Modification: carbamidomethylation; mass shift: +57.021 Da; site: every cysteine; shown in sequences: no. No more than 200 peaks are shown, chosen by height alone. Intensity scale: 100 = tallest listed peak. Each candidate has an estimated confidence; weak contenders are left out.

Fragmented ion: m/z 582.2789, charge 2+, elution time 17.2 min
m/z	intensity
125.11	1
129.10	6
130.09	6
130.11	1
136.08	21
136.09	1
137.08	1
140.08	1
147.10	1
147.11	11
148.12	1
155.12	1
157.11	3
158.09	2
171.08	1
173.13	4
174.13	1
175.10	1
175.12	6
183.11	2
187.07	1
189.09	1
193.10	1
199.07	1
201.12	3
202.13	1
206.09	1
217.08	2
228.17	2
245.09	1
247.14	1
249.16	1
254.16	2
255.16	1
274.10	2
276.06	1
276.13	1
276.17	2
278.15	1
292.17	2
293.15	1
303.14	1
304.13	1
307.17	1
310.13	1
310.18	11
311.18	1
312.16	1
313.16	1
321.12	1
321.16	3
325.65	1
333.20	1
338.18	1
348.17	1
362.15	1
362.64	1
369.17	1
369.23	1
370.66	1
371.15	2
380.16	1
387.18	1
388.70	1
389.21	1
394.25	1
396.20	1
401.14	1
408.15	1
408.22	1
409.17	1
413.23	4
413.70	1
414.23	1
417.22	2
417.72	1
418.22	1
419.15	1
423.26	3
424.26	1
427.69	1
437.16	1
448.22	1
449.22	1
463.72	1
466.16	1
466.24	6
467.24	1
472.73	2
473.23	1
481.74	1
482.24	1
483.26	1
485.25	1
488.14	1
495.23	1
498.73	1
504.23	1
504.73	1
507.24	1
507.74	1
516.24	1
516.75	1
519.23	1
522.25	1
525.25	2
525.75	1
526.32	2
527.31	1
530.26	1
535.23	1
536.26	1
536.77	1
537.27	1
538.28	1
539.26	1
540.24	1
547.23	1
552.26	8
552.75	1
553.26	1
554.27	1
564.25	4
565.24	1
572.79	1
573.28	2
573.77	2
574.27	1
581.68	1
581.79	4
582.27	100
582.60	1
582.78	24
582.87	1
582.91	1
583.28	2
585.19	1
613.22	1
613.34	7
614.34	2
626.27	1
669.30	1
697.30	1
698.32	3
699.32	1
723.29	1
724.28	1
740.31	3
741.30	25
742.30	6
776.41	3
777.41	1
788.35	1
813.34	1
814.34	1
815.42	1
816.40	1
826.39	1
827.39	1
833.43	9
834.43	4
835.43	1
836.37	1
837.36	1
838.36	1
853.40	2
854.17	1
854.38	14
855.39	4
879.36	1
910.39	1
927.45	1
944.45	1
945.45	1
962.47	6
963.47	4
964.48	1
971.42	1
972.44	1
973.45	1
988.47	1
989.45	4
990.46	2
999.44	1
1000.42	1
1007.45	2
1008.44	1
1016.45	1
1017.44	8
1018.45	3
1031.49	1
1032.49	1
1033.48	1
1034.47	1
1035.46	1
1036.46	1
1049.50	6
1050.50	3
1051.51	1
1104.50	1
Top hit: RPPN[Deamidated]CDIYK 99%
Modified residues: deamidation on N4
Formula: C50H78N14O16S
Monoisotopic mass: 1162.5441 Da
Precursor error: -0.7 ppm
Source protein: Kazal-like domain-containing protein (LOC106781590, A0A3Q2I1A3)
Location: 115-123
Protein's organism: Equus caballus
Observed mass: 1162.543 Da
Stretches of unproven order: none
Peak assignments: 147.11 y1 | 310.18 y2 | 423.26 y3 | 698.32 y5 | 813.34 y6 | 910.39 y7 | 1007.45 y8 | 504.23 y8(2+) | 254.16 b2 | 466.24 b4 | 626.27 b5 | 741.30 b6 | 371.15 b6(2+) | 854.38 b7 | 427.69 b7(2+) | 1017.44 b8 | 129.10 y1-H2O | 130.09 y1-NH3 | 292.17 y2-H2O | 293.15 y2-NH3 | 333.20 b3-H2O | 723.29 b6-H2O | 724.28 b6-NH3 | 362.15 b6-H2O(2+) | 362.64 b6-NH3(2+) | 836.37 b7-H2O | 837.36 b7-NH3 | 999.44 b8-H2O | 1000.42 b8-NH3 | 826.39 a7 | 989.45 a8 | 573.28 p-H2O(2+) | 573.77 p-NH3(2+) | 276.06 internal-N[Deamidated]C | 488.14 internal-PN[Deamidated]CD | 585.19 internal-PPN[Deamidated]CD | 136.08 immonium Y | 130.11 y1-H2O isotope | 137.08 immonium Y isotope | 148.12 y1 isotope | 255.16 b2 isotope | 311.18 y2 isotope | 424.26 y3 isotope | 467.24 b4 isotope | 504.73 y8(2+) isotope | 574.27 p-NH3(2+) isotope | 699.32 y5 isotope | 742.30 b6 isotope | 814.34 y6 isotope | 827.39 a7 isotope | 838.36 b7-NH3 isotope | 855.39 b7 isotope | 990.46 a8 isotope | 1008.44 y8 isotope | 1018.45 b8 isotope

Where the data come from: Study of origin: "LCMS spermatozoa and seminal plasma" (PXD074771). The origin of the sample is Equus caballus. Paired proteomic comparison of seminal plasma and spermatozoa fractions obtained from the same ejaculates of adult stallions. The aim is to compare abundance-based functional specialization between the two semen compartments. Experimental condition: material: seminal plasma. The peptides come from proteins digested with trypsin. Mass spectrometer: Q Exactive HF. Fragmentation method: HCD.